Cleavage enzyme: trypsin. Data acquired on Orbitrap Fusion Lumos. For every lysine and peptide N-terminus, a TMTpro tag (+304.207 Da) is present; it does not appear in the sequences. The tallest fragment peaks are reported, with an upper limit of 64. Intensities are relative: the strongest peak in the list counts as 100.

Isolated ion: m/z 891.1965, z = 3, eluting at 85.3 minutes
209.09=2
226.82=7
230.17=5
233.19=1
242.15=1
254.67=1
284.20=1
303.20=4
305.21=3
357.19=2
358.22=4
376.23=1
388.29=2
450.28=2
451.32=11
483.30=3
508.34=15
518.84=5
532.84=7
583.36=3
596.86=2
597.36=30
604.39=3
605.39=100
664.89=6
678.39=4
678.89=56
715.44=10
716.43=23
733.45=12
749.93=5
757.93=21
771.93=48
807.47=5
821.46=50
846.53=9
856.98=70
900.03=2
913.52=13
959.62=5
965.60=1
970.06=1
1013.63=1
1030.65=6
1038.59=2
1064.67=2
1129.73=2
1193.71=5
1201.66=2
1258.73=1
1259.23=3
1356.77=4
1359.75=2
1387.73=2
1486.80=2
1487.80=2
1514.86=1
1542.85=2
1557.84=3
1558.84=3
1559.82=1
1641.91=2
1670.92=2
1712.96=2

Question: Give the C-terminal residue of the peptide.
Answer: Lysine, i.e. K.

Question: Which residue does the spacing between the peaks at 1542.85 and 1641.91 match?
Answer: The peaks are 99.06 apart, matching valine (V) with residue mass 99.07.

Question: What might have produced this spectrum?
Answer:
1. GKGNVEYWVALIQPGK [99%]

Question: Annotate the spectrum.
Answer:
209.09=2 [none]
226.82=7 [none]
230.17=5 [none]
233.19=1 [none]
242.15=1 [IQ internal]
254.67=1 [y2++]
284.20=1 [VAL internal]
303.20=4 [y3++]
305.21=3 [whole tag]
357.19=2 [WVA internal]
358.22=4 [none]
376.23=1 [none]
388.29=2 [none]
450.28=2 [none]
451.32=11 [y1]
483.30=3 [b4++]
508.34=15 [y2]
518.84=5 [none]
532.84=7 [b5++]
583.36=3 [none]
596.86=2 [none]
597.36=30 [b6++]
604.39=3 [none]
605.39=100 [y3]
664.89=6 [none]
678.39=4 [none]
678.89=56 [b7++]
715.44=10 [y4-H2O]
716.43=23 [y4-NH3]
733.45=12 [y4]
749.93=5 [none]
757.93=21 [none]
771.93=48 [b8++]
807.47=5 [none]
821.46=50 [b9++]
846.53=9 [y5]
856.98=70 [b10++]
900.03=2 [none]
913.52=13 [b11++]
959.62=5 [y6]
965.60=1 [b4]
970.06=1 [b12++]
1013.63=1 [y7-NH3]
1030.65=6 [y7]
1038.59=2 [none]
1064.67=2 [b5]
1129.73=2 [y8]
1193.71=5 [b6]
1201.66=2 [none]
1258.73=1 [none]
1259.23=3 [none]
1356.77=4 [b7]
1359.75=2 [none]
1387.73=2 [none]
1486.80=2 [none]
1487.80=2 [none]
1514.86=1 [a8]
1542.85=2 [b8]
1557.84=3 [none]
1558.84=3 [none]
1559.82=1 [none]
1641.91=2 [b9]
1670.92=2 [none]
1712.96=2 [b10]

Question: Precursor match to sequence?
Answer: The deviation from the calculated m/z of 891.1966 is -0.1 ppm.

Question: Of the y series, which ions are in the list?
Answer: y1, y2, y3, y4, y5, y6, y7 and y8.

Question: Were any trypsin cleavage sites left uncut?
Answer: The chain stayed uncut after K2, which makes 1.